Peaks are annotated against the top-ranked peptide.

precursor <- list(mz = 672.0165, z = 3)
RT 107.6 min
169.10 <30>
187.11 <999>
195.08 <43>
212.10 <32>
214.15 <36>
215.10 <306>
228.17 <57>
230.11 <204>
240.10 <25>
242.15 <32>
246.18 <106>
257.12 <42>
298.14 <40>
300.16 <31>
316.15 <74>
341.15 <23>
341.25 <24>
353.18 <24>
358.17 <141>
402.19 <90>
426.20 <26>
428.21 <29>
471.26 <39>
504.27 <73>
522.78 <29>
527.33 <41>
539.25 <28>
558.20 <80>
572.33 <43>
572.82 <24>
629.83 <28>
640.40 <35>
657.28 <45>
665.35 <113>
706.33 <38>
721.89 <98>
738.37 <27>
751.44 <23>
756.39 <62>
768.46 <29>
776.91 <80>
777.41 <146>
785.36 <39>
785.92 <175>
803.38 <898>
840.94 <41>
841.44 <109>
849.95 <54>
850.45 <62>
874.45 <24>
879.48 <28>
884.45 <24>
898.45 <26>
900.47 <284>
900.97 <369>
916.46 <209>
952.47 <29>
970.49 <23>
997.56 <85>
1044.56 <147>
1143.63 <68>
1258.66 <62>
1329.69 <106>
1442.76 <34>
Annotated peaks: 246.18 y2 +VK, 504.27 y4 +EE, 706.33 y6 +SD, 803.38 y7 +P, 402.19 y7++, 916.46 y8 +I, 1044.56 y9 +K, 522.78 y9++, 1143.63 y10 +V, 1258.66 y11 +D, 629.83 y11++, 1329.69 y12 +A, 665.35 y12++, 1442.76 y13 +I, 721.89 y13++, 785.92 y14++ +Q, 849.95 y15++ +Q, 900.47 y16++ +T, 215.10 b2 +DV, 316.15 b3 +T, 756.39 b7, 970.49 b9 +DV, 228.17 y2-H2O, 785.36 y7-H2O, 898.45 y8-H2O, 776.91 y14-H2O++, 777.41 y14-NH3++, 840.94 y15-H2O++, 841.44 y15-NH3++, 298.14 b3-H2O, 426.20 b4-H2O, 738.37 b7-H2O, 952.47 b9-H2O, 187.11 a2, 212.10 int. TQ-H2O, 214.15 int. QI-CO, 230.11 int. TQ, 242.15 int. QI, 257.12 int. QQ, 300.16 int. IAD, 341.25 int. VKI, 358.17 int. TQQ, 428.21 int. QIAD, 471.26 int. TQQI, 558.20 int. PSDEE, 850.45 y15++ isotope, 900.97 y16++ isotope
Potential peptides:
- DVTQQIADVKIPSDEEVK - high, 99%
PTMs: none
Precursor mass error: +0.5 ppm
Intensity explained: 91%
Cleavages seen: 13 of 17
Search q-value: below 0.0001
Organism: Aquifex aeolicus
Order not fixed by the main ion series: D1-V2, S13-D14, V17-K18

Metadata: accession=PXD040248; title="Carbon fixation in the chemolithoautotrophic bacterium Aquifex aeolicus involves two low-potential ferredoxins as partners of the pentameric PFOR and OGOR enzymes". Sampled organism(s): Aquifex aeolicus. Experimental condition: strain: VF5; material: cells; medium: SME mineral medium with H2/CO2 and thiosulfate; time: late exponential phase; extract: soluble fraction. For digestion, trypsin was used. Instrument = Q Exactive; fragmentation = HCD.